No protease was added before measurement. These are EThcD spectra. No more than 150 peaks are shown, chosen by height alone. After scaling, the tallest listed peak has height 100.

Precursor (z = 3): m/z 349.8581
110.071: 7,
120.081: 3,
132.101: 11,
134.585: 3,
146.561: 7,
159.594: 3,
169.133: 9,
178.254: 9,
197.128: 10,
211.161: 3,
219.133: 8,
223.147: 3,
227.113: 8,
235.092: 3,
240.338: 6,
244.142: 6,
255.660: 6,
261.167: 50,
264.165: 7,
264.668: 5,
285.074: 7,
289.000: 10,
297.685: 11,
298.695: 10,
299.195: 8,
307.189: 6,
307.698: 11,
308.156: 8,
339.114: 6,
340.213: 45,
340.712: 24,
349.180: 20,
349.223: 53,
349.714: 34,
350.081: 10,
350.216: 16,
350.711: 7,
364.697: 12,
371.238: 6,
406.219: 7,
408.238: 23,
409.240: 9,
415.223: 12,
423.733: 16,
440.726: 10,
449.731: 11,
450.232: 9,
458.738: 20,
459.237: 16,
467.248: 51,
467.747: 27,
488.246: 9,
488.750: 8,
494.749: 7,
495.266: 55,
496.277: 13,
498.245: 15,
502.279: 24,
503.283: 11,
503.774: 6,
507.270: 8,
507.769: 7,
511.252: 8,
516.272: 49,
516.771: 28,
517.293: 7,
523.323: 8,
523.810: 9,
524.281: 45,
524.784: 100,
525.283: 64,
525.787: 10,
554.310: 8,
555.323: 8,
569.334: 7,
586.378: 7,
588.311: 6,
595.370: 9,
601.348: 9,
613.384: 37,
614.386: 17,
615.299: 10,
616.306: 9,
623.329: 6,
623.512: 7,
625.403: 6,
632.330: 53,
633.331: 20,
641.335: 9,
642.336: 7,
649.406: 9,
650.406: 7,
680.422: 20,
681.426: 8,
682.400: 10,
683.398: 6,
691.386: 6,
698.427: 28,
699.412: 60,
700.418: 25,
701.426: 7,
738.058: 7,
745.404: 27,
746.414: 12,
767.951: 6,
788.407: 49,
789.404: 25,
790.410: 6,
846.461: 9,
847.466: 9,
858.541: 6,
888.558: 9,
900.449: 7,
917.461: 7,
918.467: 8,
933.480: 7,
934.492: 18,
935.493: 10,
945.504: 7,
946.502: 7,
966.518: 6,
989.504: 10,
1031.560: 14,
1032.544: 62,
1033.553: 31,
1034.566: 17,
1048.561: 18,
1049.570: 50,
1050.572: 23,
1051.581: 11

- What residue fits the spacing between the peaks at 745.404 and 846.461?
  For a gap of 101.057, the match is threonine (T), with residue mass 101.048.

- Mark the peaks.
  132.101 -> y1 +L, 219.133 -> y2 +S, 554.310 -> z5, 641.335 -> z6 +S, 788.407 -> z7 +F, 244.142 -> b2 +SR, 615.299 -> b5 +FSH, 308.156 -> b5^2, 364.697 -> b6^2 +L, 415.223 -> b7^2 +T, 458.738 -> b8^2 +S, 261.167 -> c2 +SR, 408.238 -> c3 +F, 632.330 -> c5 +SH, 745.404 -> c6 +L, 846.461 -> c7 +T, 423.733 -> c7^2, 933.480 -> c8 +S, 467.248 -> c8^2, 227.113 -> b2-NH3, 406.219 -> b7-H2O^2, 449.731 -> b8-H2O^2, 524.281 -> p^2, 110.071 -> imm(H), 120.081 -> imm(F), 409.240 -> c3 13C, 450.232 -> b8-H2O^2 13C, 459.237 -> b8^2 13C, 467.747 -> c8^2 13C, 633.331 -> c5 13C, 642.336 -> z6 13C, 746.414 -> c6 13C, 789.404 -> z7 13C, 790.410 -> z7 13C2, 847.466 -> c7 13C

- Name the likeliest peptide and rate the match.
  SRFSHLTSL
Probability correct: 0.99

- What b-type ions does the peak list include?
  b2, b5, b6, b7 and b8.